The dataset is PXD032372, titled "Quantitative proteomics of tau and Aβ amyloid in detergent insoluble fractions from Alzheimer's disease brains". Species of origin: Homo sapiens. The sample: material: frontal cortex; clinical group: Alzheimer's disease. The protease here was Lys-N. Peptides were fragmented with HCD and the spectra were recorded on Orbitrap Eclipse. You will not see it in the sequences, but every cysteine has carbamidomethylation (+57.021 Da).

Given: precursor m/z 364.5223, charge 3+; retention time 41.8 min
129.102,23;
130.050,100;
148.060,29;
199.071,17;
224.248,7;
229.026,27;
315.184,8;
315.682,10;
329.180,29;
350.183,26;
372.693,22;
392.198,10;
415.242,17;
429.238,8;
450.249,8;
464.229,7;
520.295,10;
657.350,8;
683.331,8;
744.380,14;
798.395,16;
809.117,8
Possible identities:
1) KPFFHSLSE (99%)
Elemental formula: C52H74N12O14 | Precursor mass error: +0.3 ppm | Share of listed intensity explained: 56% | Bond coverage: 5 of 8 | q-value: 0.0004 | Taxon: Homo sapiens
Explained peaks: y1-H2O 130.050 | y1 148.060 | b5²⁺ 329.180 | b6²⁺ 372.693 | int PFF 392.198 | b7²⁺ 429.238 | b4 520.295 | b5 657.350 | b6 744.380